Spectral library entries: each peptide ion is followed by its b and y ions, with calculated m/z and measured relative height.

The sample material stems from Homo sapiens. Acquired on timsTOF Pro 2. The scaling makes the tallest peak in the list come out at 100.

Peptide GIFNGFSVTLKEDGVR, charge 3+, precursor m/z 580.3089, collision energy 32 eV
331.21 22 y3
408.73 100 y7^2+
446.24 29 y4
459.26 30 y8^2+
552.31 43 y10^2+
575.28 24 y5
625.84 37 y11^2+
654.35 37 y12^2+
703.37 48 y6
711.37 51 y13^2+
733.37 34 b14^2+
784.91 49 y14^2+
816.46 27 y7
917.51 36 y8
1016.57 23 y9
1103.61 18 y10
1250.67 29 y11
1307.70 27 y12

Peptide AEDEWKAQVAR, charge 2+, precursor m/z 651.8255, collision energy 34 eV
445.16 100 b4
473.28 83 y4
544.32 91 y5
631.24 50 b5
672.42 71 y6
759.33 34 b6
858.49 39 y7
958.43 79 b8
987.54 39 y8
1102.56 46 y9
1128.53 73 b10

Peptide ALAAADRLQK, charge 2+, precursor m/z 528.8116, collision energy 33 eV
256.17 100 b3
275.17 49 y2
544.36 94 y4
659.38 21 y5
730.42 42 y6
782.45 92 b8
801.46 46 y7
872.49 50 y8
910.51 40 b9

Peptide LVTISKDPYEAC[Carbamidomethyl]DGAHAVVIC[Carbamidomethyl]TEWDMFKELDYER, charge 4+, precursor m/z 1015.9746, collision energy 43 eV
213.16 92 b2
314.21 38 b3
467.22 79 y3
476.74 64 y7^2+
615.79 61 y9^2+
642.42 100 b6
757.45 34 b7
824.38 60 y6
854.50 49 b8
879.41 69 b16^2+
952.47 47 y7
1017.95 46 y15^2+
1067.48 85 y16^2+
1201.08 63 b22^2+
1217.64 54 b11
1256.59 73 y20^2+
1345.61 58 y10

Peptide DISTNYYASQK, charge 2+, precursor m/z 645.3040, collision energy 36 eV
229.12 36 b2
316.15 44 b3
362.20 50 y3
433.24 85 y4
531.24 43 b5
596.30 92 y5
694.30 25 b6
759.37 36 y6
857.37 24 b7
873.41 90 y7
928.40 17 b8
974.46 49 y8
1061.49 100 y9
1143.50 10 b10

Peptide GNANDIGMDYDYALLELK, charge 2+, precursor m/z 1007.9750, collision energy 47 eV
472.18 92 b5
585.26 100 b6
642.28 49 b7
849.51 55 y7
964.53 64 y8
1242.63 74 y10
1430.69 66 y12

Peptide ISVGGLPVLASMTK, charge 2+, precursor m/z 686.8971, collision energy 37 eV
379.20 38 y3
466.23 100 y4
846.48 18 y8
959.56 29 y9
1073.60 25 y11
1172.67 43 y12